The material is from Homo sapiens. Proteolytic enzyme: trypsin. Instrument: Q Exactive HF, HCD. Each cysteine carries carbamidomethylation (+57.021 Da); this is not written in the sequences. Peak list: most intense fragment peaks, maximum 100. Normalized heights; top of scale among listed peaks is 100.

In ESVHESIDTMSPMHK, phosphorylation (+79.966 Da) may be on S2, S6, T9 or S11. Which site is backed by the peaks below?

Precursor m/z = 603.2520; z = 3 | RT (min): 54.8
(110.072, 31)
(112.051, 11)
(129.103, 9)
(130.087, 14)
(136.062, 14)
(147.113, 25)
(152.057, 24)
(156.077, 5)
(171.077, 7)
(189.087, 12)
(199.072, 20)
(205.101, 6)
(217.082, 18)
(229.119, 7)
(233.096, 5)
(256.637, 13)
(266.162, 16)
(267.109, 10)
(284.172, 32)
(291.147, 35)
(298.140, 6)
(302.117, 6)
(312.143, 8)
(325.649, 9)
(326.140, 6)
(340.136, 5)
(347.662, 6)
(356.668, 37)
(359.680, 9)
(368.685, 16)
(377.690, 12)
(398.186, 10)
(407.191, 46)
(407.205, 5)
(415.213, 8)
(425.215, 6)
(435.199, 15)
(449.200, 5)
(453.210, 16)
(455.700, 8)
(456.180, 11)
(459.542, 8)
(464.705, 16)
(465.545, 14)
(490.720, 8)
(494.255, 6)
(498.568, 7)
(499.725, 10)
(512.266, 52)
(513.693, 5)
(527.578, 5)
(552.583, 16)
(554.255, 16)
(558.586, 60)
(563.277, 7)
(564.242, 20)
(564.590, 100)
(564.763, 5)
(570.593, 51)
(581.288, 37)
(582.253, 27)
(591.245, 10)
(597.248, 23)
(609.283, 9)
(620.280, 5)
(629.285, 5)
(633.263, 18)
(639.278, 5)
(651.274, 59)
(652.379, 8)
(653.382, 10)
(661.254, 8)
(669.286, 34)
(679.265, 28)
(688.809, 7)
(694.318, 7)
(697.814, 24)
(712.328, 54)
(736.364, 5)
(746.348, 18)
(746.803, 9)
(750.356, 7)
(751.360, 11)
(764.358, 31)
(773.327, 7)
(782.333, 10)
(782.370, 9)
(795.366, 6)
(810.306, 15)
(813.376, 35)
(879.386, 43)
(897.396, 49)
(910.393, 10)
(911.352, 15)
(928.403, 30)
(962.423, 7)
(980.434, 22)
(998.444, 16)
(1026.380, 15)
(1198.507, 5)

For y5 at 679.265, y6 at 810.306 and b9 at 998.444, S11 gives a match and placement on T9 gives none. When tested against b6 at 669.286, y5 at 679.265 and b8 at 897.396, the placement at S11 holds and the placement at S6 does not. S11 fits b6 at 669.286, y5 at 679.265 and b8 at 897.396; the alternative, S2, fails to. The modified site is S11, giving ESVHESIDTMS[+79.9663]PMHK.

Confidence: 99%
Assignments:
110.072,H immonium
129.103,y1-H2O
130.087,y1-NH3
147.113,y1
189.087,a2
199.072,b2-H2O
205.101,int(TM-CO)
217.082,b2
229.119,int(ID)
233.096,int(TM)
256.637,y4 2+
266.162,y2-H2O
267.109,int(HE)
284.172,y2
291.147,y5-H3PO4 2+
298.140,b3-H2O
326.140,b6-H2O 2+
340.136,y5 2+
356.668,y6-H3PO4 2+
398.186,y3-NH3
407.191,y7-H3PO4 2+
415.213,y3
425.215,a4
435.199,b4-H2O
449.200,b8 2+
453.210,b4
456.180,y7 2+
464.705,y8-H3PO4 2+
490.720,b9-H2O 2+
494.255,y4-H2O
499.725,b9 2+
512.266,y4
513.693,y8 2+
554.255,a5
564.242,b5-H2O
564.763,y10-H3PO4 2+
570.593,p-H3PO4 3+
581.288,y5-H3PO4
582.253,b5
597.248,p-H2O 3+
629.285,y11-H3PO4 2+
651.274,b6-H2O
661.254,y5-H2O
669.286,b6
679.265,y5
697.814,y12-H3PO4 2+
712.328,y6-H3PO4
746.803,y12 2+
764.358,b7-H2O
782.333,b14-H3PO4 2+
782.370,b7
810.306,y6
813.376,y7-H3PO4
879.386,b8-H2O
897.396,b8
911.352,y7
928.403,y8-H3PO4
980.434,b9-H2O
998.444,b9
1026.380,y8
1198.507,b11-H3PO4